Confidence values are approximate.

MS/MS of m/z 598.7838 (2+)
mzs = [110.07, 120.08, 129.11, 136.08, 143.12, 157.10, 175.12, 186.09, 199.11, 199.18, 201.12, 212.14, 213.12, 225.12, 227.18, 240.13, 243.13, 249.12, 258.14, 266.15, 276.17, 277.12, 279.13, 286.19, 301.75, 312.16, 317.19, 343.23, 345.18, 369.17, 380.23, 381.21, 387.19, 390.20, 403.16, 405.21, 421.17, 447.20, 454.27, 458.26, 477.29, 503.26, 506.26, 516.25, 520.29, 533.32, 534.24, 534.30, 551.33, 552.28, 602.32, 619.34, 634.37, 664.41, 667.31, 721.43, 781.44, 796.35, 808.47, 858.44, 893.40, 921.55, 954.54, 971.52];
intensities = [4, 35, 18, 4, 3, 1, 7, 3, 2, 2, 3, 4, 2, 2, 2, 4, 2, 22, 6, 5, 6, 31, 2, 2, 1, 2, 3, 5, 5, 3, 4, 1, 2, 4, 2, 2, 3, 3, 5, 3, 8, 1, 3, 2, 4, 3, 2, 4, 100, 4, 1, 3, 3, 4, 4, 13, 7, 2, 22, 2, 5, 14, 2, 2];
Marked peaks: 175.12 (y1); 405.21 (y3); 552.28 (y4); 667.31 (y5); 796.35 (y6); 447.20 (y7^2+); 157.10 (b2); 893.40 (b8); 276.17 (a3); 120.08 (immonium F)
Proposed peptide: GVFPEN[+0.9840]FTER (confidence 0.95)
Theoretical neutral mass: 1195.5510 Da
Neutral mass: 1195.553 Da
Residues whose order the peaks leave open: G1-V2

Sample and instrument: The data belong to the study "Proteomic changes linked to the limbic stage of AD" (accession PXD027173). The material is from Homo sapiens. Conditions of this sample: material: brain tissue, entorhinal cortex; clinical group: Alzheimer's disease (Braak stage III-IV); extract: NAS-d3 chemical acetylation, unenriched peptides (global proteome and acetylome). Proteins were digested with trypsin. Fragmentation by HCD; spectra measured on Q Exactive HF.